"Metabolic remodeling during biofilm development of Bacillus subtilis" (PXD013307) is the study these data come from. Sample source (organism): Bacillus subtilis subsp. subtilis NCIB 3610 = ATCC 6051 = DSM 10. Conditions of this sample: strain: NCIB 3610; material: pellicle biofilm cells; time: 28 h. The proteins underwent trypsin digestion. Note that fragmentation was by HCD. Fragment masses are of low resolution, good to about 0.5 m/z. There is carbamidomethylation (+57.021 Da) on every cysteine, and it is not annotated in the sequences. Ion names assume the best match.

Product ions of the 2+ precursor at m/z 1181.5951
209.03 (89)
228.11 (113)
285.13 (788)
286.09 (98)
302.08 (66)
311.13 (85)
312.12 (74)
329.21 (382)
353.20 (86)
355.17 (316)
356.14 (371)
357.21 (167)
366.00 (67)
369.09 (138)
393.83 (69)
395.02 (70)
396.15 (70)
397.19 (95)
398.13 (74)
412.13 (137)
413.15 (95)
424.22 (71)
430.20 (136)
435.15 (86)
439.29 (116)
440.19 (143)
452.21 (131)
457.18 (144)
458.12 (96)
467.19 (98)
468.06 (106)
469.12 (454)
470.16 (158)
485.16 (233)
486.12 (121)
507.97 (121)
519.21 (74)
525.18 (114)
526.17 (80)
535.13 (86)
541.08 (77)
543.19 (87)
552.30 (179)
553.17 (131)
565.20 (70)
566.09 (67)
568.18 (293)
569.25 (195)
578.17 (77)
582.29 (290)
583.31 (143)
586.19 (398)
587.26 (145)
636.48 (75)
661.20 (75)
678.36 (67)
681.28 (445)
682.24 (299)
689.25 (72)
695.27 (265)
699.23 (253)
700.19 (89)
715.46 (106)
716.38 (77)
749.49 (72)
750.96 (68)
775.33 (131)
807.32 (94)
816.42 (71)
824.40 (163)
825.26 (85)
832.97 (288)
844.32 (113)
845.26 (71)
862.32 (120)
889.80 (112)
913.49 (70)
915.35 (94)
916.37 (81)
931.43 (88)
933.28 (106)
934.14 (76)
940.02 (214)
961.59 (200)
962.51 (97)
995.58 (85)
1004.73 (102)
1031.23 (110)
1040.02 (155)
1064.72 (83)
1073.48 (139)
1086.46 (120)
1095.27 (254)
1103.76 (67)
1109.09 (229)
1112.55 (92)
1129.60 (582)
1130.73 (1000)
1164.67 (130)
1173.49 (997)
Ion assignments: 355.17 is y3 +HAK; 469.12 is y4 +N; 582.29 is y5 +L; 695.27 is y6 +I; 824.40 is y7 +E; 961.59 is y8 +H; 1129.60 is y10 +PA; 715.46 is y13^2+ +NGE; 750.96 is y14^2+ +A; 285.13 is b3 +GVQ; 356.14 is b4 +A; 485.16 is b5 +E; 586.19 is b6 +T; 699.23 is b7 +I; 862.32 is b8 +Y; 933.28 is b9 +A; 452.21 is y4-NH3; 565.20 is y5-NH3; 678.36 is y6-NH3; 1112.55 is y10-NH3; 467.19 is b5-H2O; 468.06 is b5-NH3; 568.18 is b6-H2O; 681.28 is b7-H2O; 844.32 is b8-H2O; 915.35 is b9-H2O; 1086.46 is b11-H2O; 457.18 is a5; 1173.49 is precursor-NH3^2+; 470.16 is y4 iso1; 583.31 is y5 iso1; 587.26 is b6 iso1; 700.19 is b7 iso1; 825.26 is y7 iso1; 934.14 is b9 iso1; 962.51 is y8 iso1
Top candidate: GVQAETIYANGEPAHEILNHAK (near certain)
Mods: none
Molecular formula: C103H160N30O34
Calculated monoisotopic mass: 2361.1713 Da
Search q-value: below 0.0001
Protein: Universal stress protein YxiE (yxiE, P42297)
Residues: 86-107
Taxon: Bacillus subtilis